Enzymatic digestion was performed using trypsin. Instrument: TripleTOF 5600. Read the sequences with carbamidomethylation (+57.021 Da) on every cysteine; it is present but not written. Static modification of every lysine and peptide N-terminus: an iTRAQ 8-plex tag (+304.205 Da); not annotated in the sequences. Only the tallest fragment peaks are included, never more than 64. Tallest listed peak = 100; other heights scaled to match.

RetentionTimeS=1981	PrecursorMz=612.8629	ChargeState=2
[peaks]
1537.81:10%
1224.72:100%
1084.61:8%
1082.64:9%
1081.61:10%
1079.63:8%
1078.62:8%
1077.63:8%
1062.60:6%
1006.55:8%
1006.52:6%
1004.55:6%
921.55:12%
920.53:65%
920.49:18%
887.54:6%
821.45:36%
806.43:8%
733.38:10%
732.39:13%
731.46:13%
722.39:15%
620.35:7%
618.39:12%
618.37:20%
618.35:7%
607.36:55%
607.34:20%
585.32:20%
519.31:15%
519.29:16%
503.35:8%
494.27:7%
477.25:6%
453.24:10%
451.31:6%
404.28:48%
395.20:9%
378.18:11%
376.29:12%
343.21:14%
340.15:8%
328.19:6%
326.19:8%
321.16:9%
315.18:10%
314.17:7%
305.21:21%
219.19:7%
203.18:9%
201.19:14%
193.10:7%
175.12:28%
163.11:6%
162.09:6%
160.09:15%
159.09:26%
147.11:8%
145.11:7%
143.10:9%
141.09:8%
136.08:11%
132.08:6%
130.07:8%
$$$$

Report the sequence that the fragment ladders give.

Precursor at m/z 612.8629 and 2+, hence neutral mass 1223.711 Da.

From the C-terminus, the y series, with water plus one proton (19.018) as its origin:
y1 175.12: +156.10 = R
y3 395.20: +220.08 = tentatively G + Y, order unknown
y4 494.27: +99.07 = V
y5 607.36: +113.09 = L/I
y6 722.39: +115.03 = D
y7 821.45: +99.06 = V
Beyond the last y ion, up to the whole peptide (MH+): 403.27 = V with the terminal +304.21

b ladder (N-terminus first), start = proton (1.007):
b1 404.28: +403.27 = V with the terminal +304.21
b2 503.35: +99.07 = V
b3 618.37: +115.02 = D
b4 731.46: +113.09 = L/I
b6 887.54: +156.08 = tentatively G + V, order unknown
Difference between MH+ less water and the last b ion: 319.17 = tentatively R + Y, order unknown

Across the two ladders, b 887.54 to the complement of y 395.20: 57.01 = G
Across the two ladders, b 887.54 to the complement of y 175.12: 163.07 = Y

The sequence assigned to this spectrum is VVDLVGYR, and its computed mass is 1223.718 Da. Caveat: nothing in these steps tells L from I.

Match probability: 0.99
Ion assignments: Y immonium = 136.08, y1 = 175.12, y2-NH3 = 321.16, internal VDL = 328.19, a1 = 376.29, y3-NH3 = 378.18, y3 = 395.20, b1 = 404.28, y4-NH3 = 477.25, y4 = 494.27, b2 = 503.35, y5 = 607.36, b3 = 618.37, y6 = 722.39, b4 = 731.46, y7 = 821.45, b6 = 887.54, precursor = 1224.72